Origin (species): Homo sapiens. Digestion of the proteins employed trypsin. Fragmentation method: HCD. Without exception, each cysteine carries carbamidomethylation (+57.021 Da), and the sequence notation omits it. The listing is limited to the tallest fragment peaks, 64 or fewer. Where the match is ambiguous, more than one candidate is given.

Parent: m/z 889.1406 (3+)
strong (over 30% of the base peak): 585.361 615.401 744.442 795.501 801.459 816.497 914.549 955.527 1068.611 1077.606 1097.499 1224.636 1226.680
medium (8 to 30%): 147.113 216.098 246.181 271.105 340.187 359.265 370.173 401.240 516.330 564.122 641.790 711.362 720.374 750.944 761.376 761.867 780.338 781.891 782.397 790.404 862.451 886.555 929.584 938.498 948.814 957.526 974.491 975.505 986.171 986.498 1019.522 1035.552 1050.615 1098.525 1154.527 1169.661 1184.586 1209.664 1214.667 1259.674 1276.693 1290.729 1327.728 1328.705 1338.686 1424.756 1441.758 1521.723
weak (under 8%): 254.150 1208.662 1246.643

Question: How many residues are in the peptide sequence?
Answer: 23 amino acid residues.

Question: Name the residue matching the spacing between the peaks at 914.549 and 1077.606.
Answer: The residue mass of tyrosine (Y) is 163.063, which matches the gap of 163.057.

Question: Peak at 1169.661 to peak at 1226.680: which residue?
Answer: Gap: 57.019 | Match: glycine (G) | Residue mass: 57.021

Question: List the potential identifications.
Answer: RFIVVEGLYM(+15.99)NTGTICPLPELVK
ID confidence: 99%
Next best: none found

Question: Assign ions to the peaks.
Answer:
y8	955.527
y7	795.501
y5	585.361
b8	914.549
b9	1077.606
y11	1226.680
y9	1068.611
b7	801.459
b10	1224.636
b6	744.442
b5	615.401
b12^2	720.374
b4	516.330
y13	1441.758
y1	147.113
a8	886.555
internal-LPE	340.187
b14-H2O^2	790.404
y10	1169.661
y12	1327.728
b11	1338.686
y3	359.265
y8-NH3	938.498
y9-H2O	1050.615
b12-H2O^2	711.362
y11-NH3	1209.664
internal-NT	216.098
y2	246.181
y13-NH3	1424.756
b7^2	401.240
y11-H2O	1208.662
y22-NH3^2	1246.643

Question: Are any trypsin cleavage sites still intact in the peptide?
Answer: The enzyme failed to cut after R1, giving a count of 1.